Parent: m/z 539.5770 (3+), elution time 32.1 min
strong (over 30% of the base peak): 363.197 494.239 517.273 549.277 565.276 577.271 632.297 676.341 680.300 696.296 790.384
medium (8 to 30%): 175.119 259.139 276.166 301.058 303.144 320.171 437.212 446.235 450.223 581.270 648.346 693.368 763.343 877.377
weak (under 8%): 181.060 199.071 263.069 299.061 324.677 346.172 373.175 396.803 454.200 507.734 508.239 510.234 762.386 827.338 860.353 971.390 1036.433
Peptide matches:
  YRQEVNM(+15.99)DAMSTR (probable)
Modified residues: oxidation on M7; Molecular formula: C64H105N21O24S2; Matched intensity: 70%; Measured neutral mass: 1615.709 Da
Peak annotations: y1+ (175.119); y2-NH3+ (259.139); internal-M(+15.99)D (263.069); y2+ (276.166); b2-NH3+ (303.144); b2+ (320.171); y3-NH3+ (346.172); y3+ (363.197); y4+ (494.239); a4+ (549.277); y5+ (565.276); b4+ (577.271); a5+ (648.346); b5+ (676.341); y6+ (680.300); a6+ (762.386); y7-CH4SO+ (763.343); b6+ (790.384); y7+ (827.338); y8-CH4SO+ (877.377)

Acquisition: The sample comes from Salmo salar. Experimental condition: material: blood plasma. The digest was prepared with trypsin. What were the spectra measured on? Q Exactive.